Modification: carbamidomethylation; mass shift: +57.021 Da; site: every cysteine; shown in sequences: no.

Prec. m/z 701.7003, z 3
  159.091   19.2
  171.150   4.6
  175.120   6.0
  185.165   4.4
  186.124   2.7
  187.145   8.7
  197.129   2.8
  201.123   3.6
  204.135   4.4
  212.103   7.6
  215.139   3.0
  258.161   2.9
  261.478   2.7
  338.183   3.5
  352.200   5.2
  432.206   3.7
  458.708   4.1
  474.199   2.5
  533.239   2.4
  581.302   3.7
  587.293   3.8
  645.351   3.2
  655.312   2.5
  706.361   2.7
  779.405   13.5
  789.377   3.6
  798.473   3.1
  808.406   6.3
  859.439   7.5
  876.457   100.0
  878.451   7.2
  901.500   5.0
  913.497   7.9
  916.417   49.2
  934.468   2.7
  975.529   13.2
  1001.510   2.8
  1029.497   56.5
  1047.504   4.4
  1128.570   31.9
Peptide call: LVSGHSGYDIVVPSNNFLGK
Conf.: 90%
Mods: none | Calculated mass: 2102.0797 Da | Precursor mass error: -0.3 ppm | Intensity explained: 71% | Bonds covered: 8 of 19 | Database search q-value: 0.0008 | Source protein: Spermidine-binding periplasmic protein SpuE (spuE, Q9I6J0) | Residues: 69-88 | Protein's organism: Pseudomonas aeruginosa | Residues whose order the peaks leave open: L1-S6, G7-D9, N15-L18, G19-K20
Fragment annotation:
  159.091   19.2 unknown
  171.150   4.6 unknown
  175.120   6.0 unknown
  185.165   4.4 a2
  186.124   2.7 y2-H2O
  187.145   8.7 unknown
  197.129   2.8 int. VP
  201.123   3.6 unknown
  204.135   4.4 y2
  212.103   7.6 unknown
  215.139   3.0 unknown
  258.161   2.9 unknown
  261.478   2.7 unknown
  338.183   3.5 y6-NH3^2+
  352.200   5.2 unknown
  432.206   3.7 unknown
  458.708   4.1 b9^2+
  474.199   2.5 unknown
  533.239   2.4 unknown
  581.302   3.7 b6
  587.293   3.8 unknown
  645.351   3.2 unknown
  655.312   2.5 unknown
  706.361   2.7 b14^2+
  779.405   13.5 y7
  789.377   3.6 unknown
  798.473   3.1 unknown
  808.406   6.3 unknown
  859.439   7.5 y8-NH3
  876.457   100.0 y8
  878.451   7.2 unknown
  901.500   5.0 unknown
  913.497   7.9 unknown
  916.417   49.2 b9
  934.468   2.7 unknown
  975.529   13.2 y9
  1001.510   2.8 a10
  1029.497   56.5 b10
  1047.504   4.4 unknown
  1128.570   31.9 b11

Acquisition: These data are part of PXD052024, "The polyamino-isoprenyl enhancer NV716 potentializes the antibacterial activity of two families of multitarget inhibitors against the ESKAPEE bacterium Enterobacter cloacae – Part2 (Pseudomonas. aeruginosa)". Sample: Pseudomonas aeruginosa BWHPSA046. Target proteins of the cyclophostin/cyclipostin analog inhibitor probe CyC32yne were captured from a total lysate of Pseudomonas aeruginosa PAO1 by click-chemistry activity-based protein profiling. Probe-treated lysate was compared with a DMSO control lysate by label-free proteomics. Sample conditions: strain: PAO1; material: total cell lysate; extract: streptavidin enrichment of desthiobiotin-clicked proteins. Cleavage enzyme: trypsin. The instrument in this experiment was Q Exactive Plus. Where isotope peaks gave a fragment's charge, it was converted to its singly charged m/z.